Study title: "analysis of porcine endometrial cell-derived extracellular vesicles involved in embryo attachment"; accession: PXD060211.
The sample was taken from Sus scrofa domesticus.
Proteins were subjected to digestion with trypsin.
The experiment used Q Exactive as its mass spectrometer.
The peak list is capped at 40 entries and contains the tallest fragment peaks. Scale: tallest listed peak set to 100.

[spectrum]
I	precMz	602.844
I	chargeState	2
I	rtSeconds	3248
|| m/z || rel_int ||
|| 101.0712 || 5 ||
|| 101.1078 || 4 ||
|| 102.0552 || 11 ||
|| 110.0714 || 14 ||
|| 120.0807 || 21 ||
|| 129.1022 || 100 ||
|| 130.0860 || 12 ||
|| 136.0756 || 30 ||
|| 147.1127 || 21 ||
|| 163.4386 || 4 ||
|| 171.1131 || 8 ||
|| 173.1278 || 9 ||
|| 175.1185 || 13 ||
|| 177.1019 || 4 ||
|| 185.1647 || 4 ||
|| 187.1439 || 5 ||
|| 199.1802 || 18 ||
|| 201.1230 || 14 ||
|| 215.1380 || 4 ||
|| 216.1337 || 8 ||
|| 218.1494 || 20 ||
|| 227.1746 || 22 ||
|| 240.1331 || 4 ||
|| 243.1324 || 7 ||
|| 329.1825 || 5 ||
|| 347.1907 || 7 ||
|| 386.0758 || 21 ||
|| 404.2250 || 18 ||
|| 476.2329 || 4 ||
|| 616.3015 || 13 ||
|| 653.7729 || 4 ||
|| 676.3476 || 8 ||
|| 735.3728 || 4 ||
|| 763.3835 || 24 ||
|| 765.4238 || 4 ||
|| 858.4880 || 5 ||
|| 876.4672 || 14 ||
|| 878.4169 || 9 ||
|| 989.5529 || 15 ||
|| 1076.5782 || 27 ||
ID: KSLLSSLEEAK
Reliability: high
Modifications: none; Elemental formula: C52H93N13O19; Theoretical neutral mass: 1203.6711 Da; Explained intensity: 55%; Cleavages seen: 9 of 10; Observed mass: 1203.673 Da; Order taken from the database: S6-L7
What each peak is: 147.1127 y1, 218.1494 y2, 347.1907 y3, 476.2329 y4, 676.3476 y6, 763.3835 y7, 876.4672 y8, 989.5529 y9, 1076.5782 y10, 216.1337 b2, 858.4880 b8, 129.1022 y1-H2O, 130.0860 y1-NH3, 201.1230 y2-NH3, 329.1825 y3-H2O, 101.1078 a1, 102.0552 imm. E